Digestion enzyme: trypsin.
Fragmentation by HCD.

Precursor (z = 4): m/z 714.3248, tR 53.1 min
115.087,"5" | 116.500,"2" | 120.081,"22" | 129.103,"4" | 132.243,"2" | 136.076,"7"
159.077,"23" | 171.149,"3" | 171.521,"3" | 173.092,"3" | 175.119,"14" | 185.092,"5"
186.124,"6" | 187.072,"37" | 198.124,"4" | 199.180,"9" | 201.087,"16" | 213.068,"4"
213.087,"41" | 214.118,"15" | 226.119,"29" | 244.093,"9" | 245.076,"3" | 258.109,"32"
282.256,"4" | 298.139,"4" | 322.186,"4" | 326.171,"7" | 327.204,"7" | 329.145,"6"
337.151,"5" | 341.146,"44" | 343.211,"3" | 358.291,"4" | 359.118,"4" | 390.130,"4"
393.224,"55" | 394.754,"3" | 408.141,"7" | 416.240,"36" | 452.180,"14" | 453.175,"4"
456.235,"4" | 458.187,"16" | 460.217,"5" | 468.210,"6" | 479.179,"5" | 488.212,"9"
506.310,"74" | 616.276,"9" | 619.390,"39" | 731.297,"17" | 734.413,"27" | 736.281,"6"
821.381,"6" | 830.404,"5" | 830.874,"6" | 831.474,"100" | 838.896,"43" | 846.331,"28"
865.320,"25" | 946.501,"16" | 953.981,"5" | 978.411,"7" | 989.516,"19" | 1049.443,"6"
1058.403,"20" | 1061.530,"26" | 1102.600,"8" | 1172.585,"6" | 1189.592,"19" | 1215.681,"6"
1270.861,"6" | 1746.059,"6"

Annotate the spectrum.
y1 +R (175.119); y2 +F (322.186); y3 +A (393.224); y4 +I (506.310); y5 +I (619.390); y6 +D (734.413); y7 +P (831.474); y7++ (416.240); y8 +D (946.501); y9 +D (1061.530); y10 +Q (1189.592); y14++ (838.896); b2 +DA (187.072); b3 +A (258.109); b4 +A (329.145); b5 +E (458.187); b7 +YD (736.281); b8 +E (865.320); b9 +L (978.411); b10 +A (1049.443); a2 (159.077); internal-AE-CO (173.092); internal-DP-CO (185.092); internal-PQ-CO (198.124); internal-AE (201.087); internal-DP (213.087); internal-AAA (214.118); internal-PQ (226.119); internal-QD (244.093); internal-DE (245.076); internal-AEP (298.139); internal-PDI (326.171); internal-PQD (341.146); internal-QDD (359.118); internal-EYD-H2O (390.130); internal-EYD (408.141); internal-AEYD (479.179); internal-PQDF (488.212); internal-PQDFQ (616.276); internal-PQDFQD (731.297); imm. F (120.081); imm. Y (136.076)

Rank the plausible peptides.
DAAAEYDELAEPQDFQDDPDIIAFR (high, 99%)